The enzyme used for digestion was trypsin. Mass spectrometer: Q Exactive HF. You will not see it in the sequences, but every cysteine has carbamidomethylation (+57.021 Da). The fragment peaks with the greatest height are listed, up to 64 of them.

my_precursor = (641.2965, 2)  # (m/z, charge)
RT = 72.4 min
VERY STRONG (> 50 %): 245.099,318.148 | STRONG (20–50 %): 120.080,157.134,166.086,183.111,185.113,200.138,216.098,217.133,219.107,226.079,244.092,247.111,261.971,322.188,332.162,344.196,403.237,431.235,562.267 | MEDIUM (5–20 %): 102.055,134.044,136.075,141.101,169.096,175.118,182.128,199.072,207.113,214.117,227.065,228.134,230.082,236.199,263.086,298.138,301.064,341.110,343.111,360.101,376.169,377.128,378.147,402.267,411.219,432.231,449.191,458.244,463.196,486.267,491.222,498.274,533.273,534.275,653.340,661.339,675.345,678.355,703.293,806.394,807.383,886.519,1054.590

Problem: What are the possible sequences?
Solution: {"VM[Oxidation]ALMPFVNED": "99%"}

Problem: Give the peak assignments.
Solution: b3 (318.148), b5 (562.267), b4 (431.235), b2 (247.111), internal-PFV (344.196), b2-CH4SO (183.111), internal-M[Oxidation]AL (332.162), Imm-F (120.080), a4 (403.237), y1 (134.044), a5 (534.275), b7 (806.394), y6-NH3 (703.293), y2 (263.086), y3 (377.128), Imm-E (102.055), b5-CH4SO (498.274), internal-MPF (376.169), y3-NH3 (360.101)

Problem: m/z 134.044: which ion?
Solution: m/z 134.044 is identified as y1, representing the last residue (D), charge 1+.

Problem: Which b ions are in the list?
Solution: b2, b3, b4, b5 and b7.

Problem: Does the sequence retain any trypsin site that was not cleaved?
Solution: No, none.